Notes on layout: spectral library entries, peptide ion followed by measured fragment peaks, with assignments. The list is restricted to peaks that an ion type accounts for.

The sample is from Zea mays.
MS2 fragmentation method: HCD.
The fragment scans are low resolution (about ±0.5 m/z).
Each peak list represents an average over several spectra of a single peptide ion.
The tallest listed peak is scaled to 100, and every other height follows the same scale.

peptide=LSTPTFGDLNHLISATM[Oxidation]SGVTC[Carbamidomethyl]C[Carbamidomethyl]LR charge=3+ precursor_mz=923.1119
173.15 ... 24 a2
175.15 ... 25 y1
201.15 ... 55 b2
608.38 ... 30 y4
709.47 ... 93 y5
710.45 ... 27 y5 M+1
808.48 ... 30 y6
865.52 ... 70 y7
866.52 ... 26 y7 M+1
952.55 ... 100 y8
953.59 ... 50 y8 M+1
1061.31 ... 31 y19^2
1099.56 ... 30 y9
1134.82 ... 30 y20^2
1200.59 ... 36 y10
1358.65 ... 76 y12
1359.67 ... 35 y12 M+1
1471.77 ... 37 y13
Assignment confidence: firm

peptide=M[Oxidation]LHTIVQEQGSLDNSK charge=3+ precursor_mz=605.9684
348.23 ... 23 y3
499.31 ... 21 b4
594.42 ... 38 b5-H2O
612.42 ... 48 b5
663.43 ... 25 y6
711.49 ... 71 b6
720.47 ... 100 y7
721.45 ... 27 y7 M+1
839.57 ... 29 b7
840.54 ... 11 b7 M+1
848.54 ... 15 y8
977.56 ... 18 y9
Assignment confidence: firm

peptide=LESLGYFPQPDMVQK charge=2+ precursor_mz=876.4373
135.99 ... 17 Y immonium
147.18 ... 5 y1
215.20 ... 16 a2
243.18 ... 28 b2
257.15 ... 6 y2-H2O
258.16 ... 18 y2-NH3
275.25 ... 8 y2
312.19 ... 26 b3-H2O
330.24 ... 21 b3
374.32 ... 7 y3
415.29 ... 9 a4
425.29 ... 5 b4-H2O
443.30 ... 11 b4
472.36 ... 5 a5
505.33 ... 18 y4
645.42 ... 6 b6-H2O
663.45 ... 5 b6
717.47 ... 69 y6
718.48 ... 15 y6 M+1
828.49 ... 8 y7-NH3
907.57 ... 5 b8
925.50 ... 5 y8-NH3
942.56 ... 100 y8
943.55 ... 36 y8 M+1
1089.64 ... 44 y9
1090.61 ... 17 y9 M+1
1252.66 ... 12 y10
1253.60 ... 6 y10 M+1
1309.67 ... 27 y11
1310.71 ... 13 y11 M+1
Assignment confidence: firm